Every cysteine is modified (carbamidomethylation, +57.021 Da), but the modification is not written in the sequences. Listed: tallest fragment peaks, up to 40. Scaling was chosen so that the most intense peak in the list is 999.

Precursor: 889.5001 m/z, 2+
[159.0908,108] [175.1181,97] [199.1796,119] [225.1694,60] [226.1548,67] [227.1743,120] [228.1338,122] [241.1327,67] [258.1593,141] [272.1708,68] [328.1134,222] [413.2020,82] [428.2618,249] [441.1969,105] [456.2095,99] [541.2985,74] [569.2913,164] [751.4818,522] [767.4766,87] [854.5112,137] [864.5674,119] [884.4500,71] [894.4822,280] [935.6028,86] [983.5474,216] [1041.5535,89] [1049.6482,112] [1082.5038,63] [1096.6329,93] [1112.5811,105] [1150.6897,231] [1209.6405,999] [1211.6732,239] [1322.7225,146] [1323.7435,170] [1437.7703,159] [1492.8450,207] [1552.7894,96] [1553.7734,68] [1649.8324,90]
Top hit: WVDGGLTNALPILPVGR [near certain]
Modified residues: none; Molecular formula: C82H132N22O22; Error: -1.7 ppm; From protein: Patatin-like phospholipase domain-containing protein 4 (PNPLA4, P41247); Protein positions: 161-177; Species: Homo sapiens; Observed mass: 1776.986 Da
Ion assignments:
- 159.0908: imm. W
- 175.1181: y1+
- 228.1338: int. GGL
- 258.1593: a2+
- 428.2618: y4+
- 751.4818: y7+
- 864.5674: y8+
- 935.6028: y9+
- 1049.6482: y10+
- 1150.6897: y11+
- 1492.8450: y15+
Probably co-isolated: KPDDLPAFPLFSAFGR (2+, m/z 889.47): b2+ 226.1548, b4+ 456.2095, b5+ 569.2913, b8+ 884.4500, y8+ 894.4822, y9+ 1041.5535, y10+ 1112.5811, y11+ 1209.6405, y12+ 1322.7225, y15+ 1649.8324

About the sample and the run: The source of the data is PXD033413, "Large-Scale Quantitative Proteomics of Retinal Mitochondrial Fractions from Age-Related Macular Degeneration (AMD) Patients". The sample analysed here came from Homo sapiens. Recorded for this sample: material: retinal pigment epithelium, organelle-enriched fraction; clinical group: early AMD (Minnesota Grading System stage 2). Proteolytic enzyme: trypsin. The instrument used was Orbitrap Fusion Lumos.